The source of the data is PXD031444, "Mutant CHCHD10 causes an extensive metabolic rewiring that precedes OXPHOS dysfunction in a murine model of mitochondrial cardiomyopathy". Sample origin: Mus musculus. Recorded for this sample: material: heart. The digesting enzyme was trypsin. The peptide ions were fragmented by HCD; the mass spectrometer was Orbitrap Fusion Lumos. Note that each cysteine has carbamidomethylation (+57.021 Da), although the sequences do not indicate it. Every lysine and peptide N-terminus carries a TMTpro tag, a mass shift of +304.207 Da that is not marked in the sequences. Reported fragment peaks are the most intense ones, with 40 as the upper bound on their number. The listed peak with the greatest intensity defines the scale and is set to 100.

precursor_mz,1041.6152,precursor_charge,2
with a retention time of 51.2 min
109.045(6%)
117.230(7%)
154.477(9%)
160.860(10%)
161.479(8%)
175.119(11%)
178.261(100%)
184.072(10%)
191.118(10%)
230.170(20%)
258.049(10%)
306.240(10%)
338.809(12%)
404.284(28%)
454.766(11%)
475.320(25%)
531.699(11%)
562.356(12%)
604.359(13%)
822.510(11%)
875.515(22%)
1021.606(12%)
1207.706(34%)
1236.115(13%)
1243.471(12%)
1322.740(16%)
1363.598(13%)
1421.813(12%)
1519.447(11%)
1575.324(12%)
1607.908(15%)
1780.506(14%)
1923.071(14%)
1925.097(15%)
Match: VASVVDSVQASQKR (firm)
PTMs: only the fixed ones
Elemental formula: C77[13C]14H158N22[15N]4O28
Monoisotopic mass: 2081.2090 Da
Mass error: +3.3 ppm
Cleavages seen: 9 of 13
From protein: Caveolae-associated protein 4 (Cavin4, A2AMM0)
Position in protein: 40-53
Taxon: Mus musculus
Fragment annotation: 175.12 is y(1) | 404.28 is b(1) | 475.32 is b(2) | 562.36 is b(3) | 604.36 is y(8)^2 | 822.51 is y(4) | 875.52 is b(6) | 1021.61 is y(6) | 1207.71 is y(8) | 1322.74 is y(9) | 1421.81 is y(10) | 1607.91 is y(12)